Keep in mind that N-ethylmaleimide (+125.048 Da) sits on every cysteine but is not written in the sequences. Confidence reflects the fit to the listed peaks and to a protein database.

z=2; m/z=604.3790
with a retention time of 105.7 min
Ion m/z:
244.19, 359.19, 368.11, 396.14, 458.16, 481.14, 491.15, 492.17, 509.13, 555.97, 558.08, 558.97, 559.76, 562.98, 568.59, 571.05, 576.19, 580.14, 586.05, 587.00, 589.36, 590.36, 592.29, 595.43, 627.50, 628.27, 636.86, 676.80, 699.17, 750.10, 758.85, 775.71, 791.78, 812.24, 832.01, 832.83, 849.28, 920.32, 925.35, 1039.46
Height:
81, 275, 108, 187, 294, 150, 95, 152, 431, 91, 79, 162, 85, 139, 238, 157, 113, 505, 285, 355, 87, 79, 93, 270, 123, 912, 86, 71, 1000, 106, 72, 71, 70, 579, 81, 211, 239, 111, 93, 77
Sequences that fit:
* APNLLAGLVAIR, high
Molecular formula: C55H98N16O14
Calculated monoisotopic mass: 1206.7448 Da
Cleavages seen: 10 of 11
Observed mass: 1206.743 Da
Residues the ladder does not order: I11-R12
What each peak is: y3 (359.19) | a4 (368.11) | b4 (396.14) | y4 (458.16) | a5 (481.14) | b5-H2O (491.15) | b5-NH3 (492.17) | b5 (509.13) | b6-NH3 (562.98) | y11^2 (568.59) | y5 (571.05) | b6 (580.14) | p-H2O^2 (595.43) | y6 (628.27) | y7 (699.17) | b8 (750.10) | y8 (812.24) | b9 (849.28) | b10 (920.32) | y9 (925.35) | y10 (1039.46)

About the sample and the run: Protease: trypsin. Recorded with CID fragmentation (instrument: Orbitrap Fusion Lumos). Expect fragment mass errors of up to 0.5 m/z.